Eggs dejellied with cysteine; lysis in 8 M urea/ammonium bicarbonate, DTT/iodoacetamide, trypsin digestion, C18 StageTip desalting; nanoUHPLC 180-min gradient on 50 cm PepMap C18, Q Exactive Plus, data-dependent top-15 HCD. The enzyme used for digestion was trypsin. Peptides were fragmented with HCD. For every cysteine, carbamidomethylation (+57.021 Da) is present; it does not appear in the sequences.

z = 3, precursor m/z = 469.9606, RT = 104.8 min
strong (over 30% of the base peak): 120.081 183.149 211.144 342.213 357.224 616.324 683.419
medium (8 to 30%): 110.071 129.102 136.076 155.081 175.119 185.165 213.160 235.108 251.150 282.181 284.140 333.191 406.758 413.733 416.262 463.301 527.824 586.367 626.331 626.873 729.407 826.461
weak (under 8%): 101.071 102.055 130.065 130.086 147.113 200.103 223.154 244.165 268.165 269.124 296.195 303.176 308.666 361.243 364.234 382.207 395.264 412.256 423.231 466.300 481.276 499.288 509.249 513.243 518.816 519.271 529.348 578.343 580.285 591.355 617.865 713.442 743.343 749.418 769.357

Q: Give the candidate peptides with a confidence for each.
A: VIAQSIIPGILQR
Reliability: near certain

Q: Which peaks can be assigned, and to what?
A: {"101.071": "immonium Q", "175.119": "y1", "185.165": "a2", "213.160": "b2", "268.165": "internal IPG", "303.176": "y2", "342.213": "y6^2+", "412.256": "b4", "416.262": "y3", "481.276": "b5-H2O", "499.288": "b5", "529.348": "y4", "586.367": "y5", "683.419": "y6"}

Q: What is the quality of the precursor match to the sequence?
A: The error is -0.7 ppm relative to the theoretical m/z of 469.9609.

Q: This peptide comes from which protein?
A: Clu domain-containing protein (NEMVEDRAFT_v1g60050, A7RFD0), residues 421 to 433 (not unique: other genes encoding it, 1).

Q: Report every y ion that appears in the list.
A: y1, y2, y3, y4, y5 and y6.